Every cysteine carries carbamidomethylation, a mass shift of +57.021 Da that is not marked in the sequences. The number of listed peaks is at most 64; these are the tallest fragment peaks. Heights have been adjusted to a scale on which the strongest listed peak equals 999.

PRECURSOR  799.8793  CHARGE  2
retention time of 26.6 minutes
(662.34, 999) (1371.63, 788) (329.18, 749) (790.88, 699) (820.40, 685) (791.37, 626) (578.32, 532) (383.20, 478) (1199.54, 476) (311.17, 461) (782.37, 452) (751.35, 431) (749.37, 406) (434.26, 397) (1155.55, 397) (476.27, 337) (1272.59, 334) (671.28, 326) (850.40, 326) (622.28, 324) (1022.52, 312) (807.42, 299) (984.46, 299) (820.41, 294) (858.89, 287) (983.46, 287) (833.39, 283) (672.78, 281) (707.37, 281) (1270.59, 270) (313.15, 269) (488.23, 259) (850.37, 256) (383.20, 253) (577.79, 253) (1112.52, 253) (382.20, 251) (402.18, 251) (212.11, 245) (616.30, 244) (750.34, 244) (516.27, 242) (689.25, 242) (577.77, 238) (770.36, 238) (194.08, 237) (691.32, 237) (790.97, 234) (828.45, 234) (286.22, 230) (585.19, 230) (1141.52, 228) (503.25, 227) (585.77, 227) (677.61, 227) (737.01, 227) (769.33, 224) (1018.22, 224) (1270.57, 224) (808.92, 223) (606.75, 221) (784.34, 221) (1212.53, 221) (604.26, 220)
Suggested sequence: VQTASEYASGESIEK - 0.99
Mods: none
Formula: C67H107N17O28
Calculated monoisotopic mass: 1597.7471 Da
Precursor mass error: -1.9 ppm
Matched intensity: 41%
Neutral mass: 1597.744 Da
Identified fragments: 311.17 = b3-18, 329.18 = b3, 383.20 = b4-17, 476.27 = y4, 616.30 = b6, 662.34 = y6, 749.37 = y7, 750.34 = y14^2+, 790.88 = prec-18^2+, 791.37 = prec-17^2+, 820.40 = y8, 850.40 = b8, 983.46 = y9, 984.46 = y9 isotope, 1112.52 = y10, 1199.54 = y11, 1270.59 = y12, 1371.63 = y13

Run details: Sample source (organism): Candidatus Lokiarchaeum ossiferum. The sample: material: formaldehyde-crosslinked cell lysate; treatment: anti-Lokiactin antibody pull-down; extract: immunoprecipitation, on-bead digest. Enzyme used for proteolysis: trypsin. Instrument of acquisition: timsTOF HT.